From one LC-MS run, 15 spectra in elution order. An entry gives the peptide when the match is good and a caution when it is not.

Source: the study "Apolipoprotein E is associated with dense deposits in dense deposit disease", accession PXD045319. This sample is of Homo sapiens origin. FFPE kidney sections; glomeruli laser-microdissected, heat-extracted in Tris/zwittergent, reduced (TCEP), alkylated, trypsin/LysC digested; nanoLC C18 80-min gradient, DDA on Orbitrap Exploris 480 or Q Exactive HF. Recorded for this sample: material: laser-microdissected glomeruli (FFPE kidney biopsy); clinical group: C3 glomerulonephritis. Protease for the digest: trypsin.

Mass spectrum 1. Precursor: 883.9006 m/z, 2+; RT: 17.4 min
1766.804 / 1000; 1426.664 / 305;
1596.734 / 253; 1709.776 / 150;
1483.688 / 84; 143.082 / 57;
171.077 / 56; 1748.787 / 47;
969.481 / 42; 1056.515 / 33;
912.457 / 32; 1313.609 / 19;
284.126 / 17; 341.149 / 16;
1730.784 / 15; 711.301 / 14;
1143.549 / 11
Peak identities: y(10) = 912.457; y(11) +G = 969.481; y(12) +S = 1056.515; y(13) +S = 1143.549; y(15) +P[+15.9949]G = 1313.609; y(16) +P[+15.9949] = 1426.664; y(17) +G = 1483.688; y(18) +P[+15.9949] = 1596.734; y(19) +P[+15.9949] = 1709.776; b(2) +GP[+15.9949] = 171.077; b(3) +P[+15.9949] = 284.126; b(4) +G = 341.149; b(8) = 711.301; a(2) = 143.082; precursor = 1766.804
Likeliest peptide: GP[+15.9949]P[+15.9949]GP[+15.9949]P[+15.9949]GSSGP[+15.9949]P[+15.9949]GPAGATGR
Match probability: 20%
Alternative assignments: GP[+15.9949]P[+15.9949]GP[+15.9949]P[+15.9949]GSSGPP[+15.9949]GP[+15.9949]AGATGR (confidence 20%)
These differ only in where the modification sits.

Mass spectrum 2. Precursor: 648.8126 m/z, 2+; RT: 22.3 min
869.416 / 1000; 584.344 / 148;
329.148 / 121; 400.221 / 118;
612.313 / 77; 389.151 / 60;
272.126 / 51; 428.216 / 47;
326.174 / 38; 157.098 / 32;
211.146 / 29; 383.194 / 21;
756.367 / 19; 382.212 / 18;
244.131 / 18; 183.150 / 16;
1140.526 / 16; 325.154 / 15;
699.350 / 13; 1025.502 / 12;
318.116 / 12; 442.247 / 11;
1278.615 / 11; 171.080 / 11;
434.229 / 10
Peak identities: y(4) = 442.247; y(6) +P[+15.9949]G = 612.313; y(7) +S = 699.350; y(8) +G = 756.367; y(9) +P[+15.9949] = 869.416; y(11) +GV = 1025.502; y(12) +D = 1140.526; b(2) +GV = 157.098; b(3) +D = 272.126; b(4) +G = 329.148; b(5) +V = 428.216; a(3) = 244.131; a(5) = 400.221; internal GPP[+15.9949]G = 325.154
Likeliest peptide: GVDGVP[+15.9949]GSP[+15.9949]GPP[+15.9949]GR
Match probability: 70%

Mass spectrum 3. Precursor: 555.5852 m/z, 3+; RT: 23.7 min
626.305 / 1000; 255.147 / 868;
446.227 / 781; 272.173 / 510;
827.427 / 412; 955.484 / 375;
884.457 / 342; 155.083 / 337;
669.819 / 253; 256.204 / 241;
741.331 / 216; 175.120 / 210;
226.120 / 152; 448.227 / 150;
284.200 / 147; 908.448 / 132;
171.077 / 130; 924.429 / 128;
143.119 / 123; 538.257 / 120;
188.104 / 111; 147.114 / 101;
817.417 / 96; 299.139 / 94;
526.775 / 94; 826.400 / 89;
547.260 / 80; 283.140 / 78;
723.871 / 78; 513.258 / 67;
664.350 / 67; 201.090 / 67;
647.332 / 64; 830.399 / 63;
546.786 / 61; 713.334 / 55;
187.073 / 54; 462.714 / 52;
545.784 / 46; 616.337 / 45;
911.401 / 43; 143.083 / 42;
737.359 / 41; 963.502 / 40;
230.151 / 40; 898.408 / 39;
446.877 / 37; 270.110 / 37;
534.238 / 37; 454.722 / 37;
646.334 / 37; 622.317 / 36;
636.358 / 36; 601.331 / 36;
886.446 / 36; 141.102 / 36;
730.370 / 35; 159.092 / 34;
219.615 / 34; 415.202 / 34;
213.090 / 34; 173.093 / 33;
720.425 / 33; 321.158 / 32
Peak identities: y(1) +R = 175.120; y(5) = 513.258; y(6) +P[+15.9949] = 626.305; y(9) +P[+15.9949]GQ = 924.429; y(9)++ = 462.714; y(13)++ = 669.819; b(2) +GP = 155.083; b(3) +D = 270.110; b(8) = 741.331; b(10) +P[+15.9949]G = 911.401; y(4)-H2O++ = 219.615; a(8) = 713.334; internal P[+15.9949]GQ = 299.139; internal PP[+15.9949]GF = 415.202
Likeliest peptide: GPDGPP[+15.9949]GFP[+15.9949]GQP[+15.9949]GSHGR
Match probability: 65%

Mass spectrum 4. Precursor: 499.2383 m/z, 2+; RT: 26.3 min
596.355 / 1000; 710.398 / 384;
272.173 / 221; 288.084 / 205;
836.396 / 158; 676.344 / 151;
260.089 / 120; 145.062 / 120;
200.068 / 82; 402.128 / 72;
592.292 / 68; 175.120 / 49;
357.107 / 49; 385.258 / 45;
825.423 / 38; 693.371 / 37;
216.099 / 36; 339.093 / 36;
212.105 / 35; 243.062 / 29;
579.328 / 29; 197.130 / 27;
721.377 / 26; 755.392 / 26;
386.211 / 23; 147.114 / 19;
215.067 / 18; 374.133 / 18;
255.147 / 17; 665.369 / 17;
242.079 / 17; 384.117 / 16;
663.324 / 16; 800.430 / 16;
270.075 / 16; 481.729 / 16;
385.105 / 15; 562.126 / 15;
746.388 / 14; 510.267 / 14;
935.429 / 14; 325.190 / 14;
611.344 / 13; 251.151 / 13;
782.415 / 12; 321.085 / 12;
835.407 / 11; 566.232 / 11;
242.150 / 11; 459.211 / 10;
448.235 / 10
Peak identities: y(1) +R = 175.120; y(2) +P = 272.173; y(3) +L = 385.258; y(5) +PN = 596.355; y(6) +N = 710.398; y(7) +D = 825.423; b(2) +[+57.0215]-DD = 288.084; b(3) +N = 402.128; y(2)-NH3 = 255.147; y(5)-NH3 = 579.328; y(6)-NH3 = 693.371; b(2)-H2O = 270.075; b(3)-H2O = 384.117; b(3)-NH3 = 385.105; a(1) = 145.062; a(2) = 260.089; a(3) = 374.133; internal NP = 212.105; internal PNL = 325.190
Likeliest peptide: [+57.0215]-DDNPNLPR
Match probability: 80%
Alternative assignments: D[+57.0215]DNPNLPR (confidence 5%)
These differ only in where the modification sits.

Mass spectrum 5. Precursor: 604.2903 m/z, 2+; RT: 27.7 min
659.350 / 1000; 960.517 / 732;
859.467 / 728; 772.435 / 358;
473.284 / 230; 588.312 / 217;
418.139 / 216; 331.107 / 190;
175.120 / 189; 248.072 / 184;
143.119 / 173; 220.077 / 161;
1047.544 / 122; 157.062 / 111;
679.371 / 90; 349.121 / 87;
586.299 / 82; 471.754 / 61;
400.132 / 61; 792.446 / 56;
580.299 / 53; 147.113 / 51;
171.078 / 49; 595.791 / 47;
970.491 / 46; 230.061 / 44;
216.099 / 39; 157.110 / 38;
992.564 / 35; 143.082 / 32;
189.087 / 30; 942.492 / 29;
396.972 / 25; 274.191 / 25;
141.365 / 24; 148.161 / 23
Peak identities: y(1) +R = 175.120; y(2) +V = 274.191; y(4) +QA = 473.284; y(5) +N[+0.9840] = 588.312; y(6) +A = 659.350; y(7) +I = 772.435; y(8) +S = 859.467; y(9) +T = 960.517; y(10) +S = 1047.544; b(2) +C[+57.0215]S = 248.072; b(3) +T = 349.121; y(1)-H2O = 157.110; y(9)-H2O++ = 471.754; b(2)-H2O = 230.061; b(3)-H2O = 331.107; b(4)-H2O = 418.139; a(2) = 220.077; internal ST-H2O = 171.078; internal ST = 189.087
Likeliest peptide: C[+57.0215]STSIAN[+0.9840]QAVR
Match probability: 98%
Mods: carbamidomethylation on C1 and deamidation on N7 | Chemical formula: C47H82N16O19S | Mass error: -0.2 ppm | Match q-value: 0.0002

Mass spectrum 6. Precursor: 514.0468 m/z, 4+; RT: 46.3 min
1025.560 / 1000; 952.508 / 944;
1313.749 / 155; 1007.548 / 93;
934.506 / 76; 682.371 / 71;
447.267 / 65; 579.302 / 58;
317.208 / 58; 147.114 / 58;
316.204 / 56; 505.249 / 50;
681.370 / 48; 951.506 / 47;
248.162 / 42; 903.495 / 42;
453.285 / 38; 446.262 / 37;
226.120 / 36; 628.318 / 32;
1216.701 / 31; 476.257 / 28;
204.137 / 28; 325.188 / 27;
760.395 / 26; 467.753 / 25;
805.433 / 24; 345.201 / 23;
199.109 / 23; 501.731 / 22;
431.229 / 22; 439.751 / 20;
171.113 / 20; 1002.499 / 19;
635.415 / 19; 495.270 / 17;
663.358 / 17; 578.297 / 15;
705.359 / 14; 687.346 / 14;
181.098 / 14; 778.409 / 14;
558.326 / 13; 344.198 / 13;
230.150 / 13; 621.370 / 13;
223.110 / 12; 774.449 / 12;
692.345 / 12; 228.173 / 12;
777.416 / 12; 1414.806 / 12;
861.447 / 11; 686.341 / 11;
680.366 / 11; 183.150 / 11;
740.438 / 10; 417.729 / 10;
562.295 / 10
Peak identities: y(1) +K = 147.114; y(2) +G = 204.137; y(7) = 774.449; y(8) +E = 903.495; y(10)++ +LV = 558.326; y(11) +T = 1216.701; y(12) +P = 1313.749; y(13) +T = 1414.806; b(2) +KV = 228.173; b(4) +PQ = 453.285; b(7) +VST = 740.438; b(6)-H2O = 621.370
Likeliest peptide: KVPQVSTPTLVEVSRS[+27.9949]LGK
Match probability: 20%
Alternative assignments: KVPQVSTPTLVEVS[+27.9949]RSLGK (confidence 20%)
These differ only in where the modification sits.

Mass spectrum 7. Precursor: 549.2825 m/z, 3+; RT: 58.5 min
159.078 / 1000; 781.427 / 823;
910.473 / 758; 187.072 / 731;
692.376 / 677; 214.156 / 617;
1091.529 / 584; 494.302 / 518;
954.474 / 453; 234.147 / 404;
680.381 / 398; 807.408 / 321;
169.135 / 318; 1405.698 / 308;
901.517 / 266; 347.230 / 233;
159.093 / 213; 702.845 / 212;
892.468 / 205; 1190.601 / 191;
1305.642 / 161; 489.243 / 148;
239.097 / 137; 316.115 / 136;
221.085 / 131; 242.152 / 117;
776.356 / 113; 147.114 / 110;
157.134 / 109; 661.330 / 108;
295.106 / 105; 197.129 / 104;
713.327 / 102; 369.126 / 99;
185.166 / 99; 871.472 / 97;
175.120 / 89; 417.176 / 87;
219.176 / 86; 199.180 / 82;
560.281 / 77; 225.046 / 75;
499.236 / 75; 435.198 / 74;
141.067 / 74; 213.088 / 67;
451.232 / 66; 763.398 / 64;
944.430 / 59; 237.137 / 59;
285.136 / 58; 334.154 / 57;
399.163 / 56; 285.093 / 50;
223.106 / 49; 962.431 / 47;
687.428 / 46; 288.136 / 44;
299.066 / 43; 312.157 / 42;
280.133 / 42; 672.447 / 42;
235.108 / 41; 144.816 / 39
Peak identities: y(1) +R = 175.120; y(7) = 807.408; y(9) +HF = 1091.529; y(10) +V = 1190.601; y(11) +D = 1305.642; y(12)++ +V = 702.845; b(2) +[+57.0215]-AI = 242.152; b(6) = 692.376; b(8) +FD = 954.474; a(2) = 214.156; internal VDVH = 451.232; internal DVHF = 499.236
Likeliest peptide: [+57.0215]-AIVDVHFDPTTAFR
Match probability: 60%

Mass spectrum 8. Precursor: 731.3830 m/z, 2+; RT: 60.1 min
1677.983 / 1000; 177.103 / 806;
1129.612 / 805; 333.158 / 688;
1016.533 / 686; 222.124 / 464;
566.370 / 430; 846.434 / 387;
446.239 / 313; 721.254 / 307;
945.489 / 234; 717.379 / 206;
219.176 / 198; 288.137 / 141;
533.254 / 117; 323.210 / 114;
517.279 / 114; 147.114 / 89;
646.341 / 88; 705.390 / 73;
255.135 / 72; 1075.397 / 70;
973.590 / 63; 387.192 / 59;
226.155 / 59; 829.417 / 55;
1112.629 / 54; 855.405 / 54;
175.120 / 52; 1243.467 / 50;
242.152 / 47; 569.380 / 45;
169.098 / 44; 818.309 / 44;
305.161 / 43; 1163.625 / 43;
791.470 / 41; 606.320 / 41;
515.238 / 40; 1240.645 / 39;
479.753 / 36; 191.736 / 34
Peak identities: y(1) +K = 147.114; y(4) +EQE = 533.254; y(5) +L = 646.341; y(6) +A = 717.379; y(7) +E = 846.434; y(8) +V = 945.489; y(9) +A = 1016.533; y(10) +L = 1129.612; b(2) +[+57.0215]-FQ = 333.158; b(3) +L = 446.239; b(4) +A = 517.279; y(3)-NH3 = 387.192; y(4)-H2O = 515.238; y(11)-NH3 = 1240.645; a(1) = 177.103; a(2) = 305.161; internal QL = 242.152
Likeliest peptide: [+57.0215]-FQLAVEALEQEK
Match probability: 70%

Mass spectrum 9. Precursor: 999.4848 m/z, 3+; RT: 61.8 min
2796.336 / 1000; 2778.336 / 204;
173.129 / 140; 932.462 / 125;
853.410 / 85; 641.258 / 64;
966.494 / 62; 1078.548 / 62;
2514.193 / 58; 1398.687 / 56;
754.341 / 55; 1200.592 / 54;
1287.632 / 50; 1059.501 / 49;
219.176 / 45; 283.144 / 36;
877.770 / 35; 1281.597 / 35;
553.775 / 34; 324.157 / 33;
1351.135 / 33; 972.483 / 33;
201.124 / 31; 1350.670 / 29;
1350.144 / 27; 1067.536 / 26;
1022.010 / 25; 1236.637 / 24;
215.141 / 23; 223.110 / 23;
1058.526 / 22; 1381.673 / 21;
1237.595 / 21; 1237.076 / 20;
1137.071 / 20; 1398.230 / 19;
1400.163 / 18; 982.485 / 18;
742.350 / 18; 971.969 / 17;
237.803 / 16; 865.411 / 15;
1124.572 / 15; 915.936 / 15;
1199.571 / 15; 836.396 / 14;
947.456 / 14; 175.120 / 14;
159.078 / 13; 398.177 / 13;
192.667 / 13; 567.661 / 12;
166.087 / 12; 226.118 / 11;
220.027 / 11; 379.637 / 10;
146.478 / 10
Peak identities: y(1) +F = 166.087; y(2) +G = 223.110; y(3) +T = 324.157; y(12) = 1381.673; y(15)++ +GYQ = 865.411; y(16)++ +T = 915.936; y(17)++ +L = 972.483; y(18)++ +V = 1022.010; y(19)++ +L = 1078.548; y(21)++ +ED = 1200.592; y(22) +N = 2514.193; y(24)++ +GQ = 1350.144; y(25) +P = 2796.336; y(25)++ = 1398.687; b(2) +SL = 201.124; y(25)-H2O = 2778.336; a(2) = 173.129; internal TG = 159.078; internal LT = 215.141; internal PGQ = 283.144; internal PGQNED = 641.258
Likeliest peptide: SLPGQNEDLVLTGYQVDKN[+0.9840]KDDELTGF
Match probability: 45%
Alternative assignments: SLPGQNEDLVLTGYQ[+0.9840]VDKNKDDELTGF (confidence 40%)
These differ only in where the modification sits.

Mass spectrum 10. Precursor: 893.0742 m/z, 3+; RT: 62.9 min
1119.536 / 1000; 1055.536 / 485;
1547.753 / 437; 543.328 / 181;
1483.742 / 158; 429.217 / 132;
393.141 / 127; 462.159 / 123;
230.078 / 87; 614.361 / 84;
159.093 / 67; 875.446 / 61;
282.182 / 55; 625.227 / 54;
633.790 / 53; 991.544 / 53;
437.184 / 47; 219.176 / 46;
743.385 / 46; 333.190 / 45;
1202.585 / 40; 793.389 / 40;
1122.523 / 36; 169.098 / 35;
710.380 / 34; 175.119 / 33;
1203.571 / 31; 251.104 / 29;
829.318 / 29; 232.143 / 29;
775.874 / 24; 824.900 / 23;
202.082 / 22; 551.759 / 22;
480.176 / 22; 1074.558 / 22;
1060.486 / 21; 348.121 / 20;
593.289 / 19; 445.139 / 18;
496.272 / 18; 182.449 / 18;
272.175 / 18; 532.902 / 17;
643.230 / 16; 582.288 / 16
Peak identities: y(1) +R = 175.119; y(2) +G = 232.143; y(3) +T = 333.190; y(5) +PI = 543.328; y(6) +A = 614.361; y(8) +NM[+15.9949] = 875.446; y(10) +PM[+15.9949] = 1119.536; y(11)++ +M[+15.9949] = 633.790; y(14) +PAL = 1547.753; y(15)++ +T = 824.900; b(2) +ND = 230.078; b(3) +Y = 393.141; b(4) +S = 480.176; b(5) +Y = 643.230; b(6) +W = 829.318; y(7)-H2O = 743.385; y(8)-H2O++ = 429.217; y(10)-CH4SO = 1055.536; y(10)-NH3++ = 551.759; y(14)-CH4SO = 1483.742; b(4)-H2O = 462.159; b(5)-H2O = 625.227; a(2) = 202.082; internal PA = 169.098; internal YS = 251.104; internal PAL = 282.182; internal SYW = 437.184; immonium W = 159.093
Likeliest peptide: NDYSYWLSTPALM[+15.9949]PM[+15.9949]NM[+15.9949]APITGR
Match probability: 40%
Alternative assignments: NDYSYWLSTPALM[+15.9949]P[+15.9949]MNM[+15.9949]APITGR (confidence 30%)
These differ only in where the modification sits.

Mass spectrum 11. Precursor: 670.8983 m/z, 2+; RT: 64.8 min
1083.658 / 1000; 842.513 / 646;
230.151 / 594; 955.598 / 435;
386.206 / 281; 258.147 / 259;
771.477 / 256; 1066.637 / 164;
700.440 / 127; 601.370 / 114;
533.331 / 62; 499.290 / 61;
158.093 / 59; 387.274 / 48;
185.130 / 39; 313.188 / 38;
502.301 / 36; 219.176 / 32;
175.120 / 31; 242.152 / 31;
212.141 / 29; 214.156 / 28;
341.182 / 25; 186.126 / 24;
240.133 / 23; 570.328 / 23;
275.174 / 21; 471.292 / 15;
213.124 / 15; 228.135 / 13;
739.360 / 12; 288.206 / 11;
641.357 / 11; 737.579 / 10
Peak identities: y(1) +R = 175.120; y(2) +I = 288.206; y(3) +V = 387.274; y(4) +D = 502.301; y(5) +V = 601.370; y(6) +V = 700.440; y(7) +A = 771.477; y(8) +A = 842.513; y(9) +I = 955.598; y(10) +Q = 1083.658; b(2) +[+57.0215]-TV = 258.147; b(3) +Q = 386.206; b(4) +I = 499.290; b(5) +A = 570.328; y(1)-NH3 = 158.093; y(10)-NH3 = 1066.637; y(10)-H2O++ = 533.331; b(2)-H2O = 240.133; a(2) = 230.151; a(4) = 471.292; internal IA = 185.130; internal QI-CO = 214.156; internal VQ = 228.135; internal QI = 242.152; internal QIA = 313.188
Likeliest peptide: [+57.0215]-TVQIAAVVDVIR
Match probability: 55%

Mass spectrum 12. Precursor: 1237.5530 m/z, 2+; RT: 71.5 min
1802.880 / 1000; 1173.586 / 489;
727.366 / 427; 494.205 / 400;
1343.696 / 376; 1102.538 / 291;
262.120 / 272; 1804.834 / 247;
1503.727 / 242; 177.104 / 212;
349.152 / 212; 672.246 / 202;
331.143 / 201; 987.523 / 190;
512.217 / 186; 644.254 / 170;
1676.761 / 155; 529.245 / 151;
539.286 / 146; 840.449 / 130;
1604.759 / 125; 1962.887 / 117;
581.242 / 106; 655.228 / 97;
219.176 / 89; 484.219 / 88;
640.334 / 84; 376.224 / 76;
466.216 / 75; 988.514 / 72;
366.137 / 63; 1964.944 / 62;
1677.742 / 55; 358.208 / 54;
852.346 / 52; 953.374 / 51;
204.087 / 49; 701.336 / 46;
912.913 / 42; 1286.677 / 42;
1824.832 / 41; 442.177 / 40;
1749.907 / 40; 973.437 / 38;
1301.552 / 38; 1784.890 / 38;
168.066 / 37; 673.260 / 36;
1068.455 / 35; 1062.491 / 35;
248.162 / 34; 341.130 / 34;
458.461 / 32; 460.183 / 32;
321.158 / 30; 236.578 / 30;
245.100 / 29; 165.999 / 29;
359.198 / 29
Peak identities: y(2) +TK = 248.162; y(3) +Q = 376.224; y(4) +Y = 539.286; y(5) +T = 640.334; y(6) +S = 727.366; y(7) +L = 840.449; y(8) +F = 987.523; y(9) +D = 1102.538; y(10) +A = 1173.586; y(11) +I = 1286.677; y(12) +G = 1343.696; y(13) +C[+57.0215] = 1503.727; y(14) +T = 1604.759; y(16) +PT = 1802.880; y(17) +C[+57.0215] = 1962.887; b(2) +[+57.0215]-FG = 262.120; b(3) +S = 349.152; b(4) +Y = 512.217; b(5) +C[+57.0215] = 672.246; b(11) = 1301.552; y(3)-H2O = 358.208; y(3)-NH3 = 359.198; y(16)-H2O = 1784.890; y(17)-NH3++ = 973.437; b(3)-H2O = 331.143; b(4)-H2O = 494.205; b(7)-H2O = 852.346; b(8)-H2O = 953.374; a(1) = 177.104; a(3) = 321.158; a(4) = 484.219; a(5) = 644.254
Likeliest peptide: [+57.0215]-FGSYC[+57.0215]PTTC[+57.0215]GIADFLSTYQTK
Match probability: 70%

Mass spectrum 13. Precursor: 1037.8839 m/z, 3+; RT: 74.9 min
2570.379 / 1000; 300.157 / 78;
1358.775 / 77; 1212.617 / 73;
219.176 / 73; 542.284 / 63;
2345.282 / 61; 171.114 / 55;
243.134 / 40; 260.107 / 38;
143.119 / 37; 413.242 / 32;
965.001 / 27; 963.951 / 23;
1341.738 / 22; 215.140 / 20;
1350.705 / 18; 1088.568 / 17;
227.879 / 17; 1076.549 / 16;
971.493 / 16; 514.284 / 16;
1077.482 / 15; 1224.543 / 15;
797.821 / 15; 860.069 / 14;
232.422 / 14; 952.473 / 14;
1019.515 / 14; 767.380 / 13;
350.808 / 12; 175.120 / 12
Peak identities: no assignments
Likeliest peptide: none found

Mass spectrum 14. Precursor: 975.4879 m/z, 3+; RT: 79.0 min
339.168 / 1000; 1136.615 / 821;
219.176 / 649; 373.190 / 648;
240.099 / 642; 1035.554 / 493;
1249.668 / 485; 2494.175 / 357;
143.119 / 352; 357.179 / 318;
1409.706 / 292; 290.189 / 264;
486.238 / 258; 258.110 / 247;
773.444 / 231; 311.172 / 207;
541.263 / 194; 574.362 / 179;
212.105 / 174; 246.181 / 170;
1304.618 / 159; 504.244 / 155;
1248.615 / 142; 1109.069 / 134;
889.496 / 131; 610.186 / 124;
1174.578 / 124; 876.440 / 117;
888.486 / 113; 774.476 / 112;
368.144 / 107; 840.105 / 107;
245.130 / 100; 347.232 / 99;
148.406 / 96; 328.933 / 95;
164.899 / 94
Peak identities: y(2) +VK = 246.181; y(3) +T = 347.232; y(5) +NL = 574.362; y(7) +QA = 773.444; y(8) +D = 888.486; y(9) +F = 1035.554; y(10) +T = 1136.615; y(11) +I = 1249.668; y(12) +C[+57.0215] = 1409.706; b(2) +[+57.0215]-EA = 258.110; b(3) +V = 357.179; b(4) +F = 504.244; b(7) +PFQ = 876.440; b(2)-H2O = 240.099; b(3)-H2O = 339.168; b(4)-H2O = 486.238; internal FP = 245.130; internal PFQ = 373.190; internal PGSVAE = 541.263
Likeliest peptide: [+57.0215]-EAVFPFQPGSVAEVC[+57.0215]ITFDQANLTVK
Match probability: 50%
Alternative assignments: E[+57.0215]AVFPFQPGSVAEVC[+57.0215]ITFDQANLTVK (confidence 15%)
These differ only in where the modification sits.

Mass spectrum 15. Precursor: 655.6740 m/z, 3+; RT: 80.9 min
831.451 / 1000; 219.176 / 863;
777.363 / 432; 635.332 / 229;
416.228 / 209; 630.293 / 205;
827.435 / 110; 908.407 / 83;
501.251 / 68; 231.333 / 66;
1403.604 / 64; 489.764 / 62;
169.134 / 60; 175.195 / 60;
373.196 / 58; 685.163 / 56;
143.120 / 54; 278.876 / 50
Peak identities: y(6) = 635.332; y(8) +PV = 831.451; y(8)++ = 416.228; b(3) +[+57.0215]-LAM = 373.196; b(4) +Q = 501.251; b(5) +E = 630.293; b(6) +F = 777.363; b(7) +M = 908.407; a(1) = 143.120
Likeliest peptide: [+57.0215]-LAMQEFMILPVGAANFR
Match probability: 40%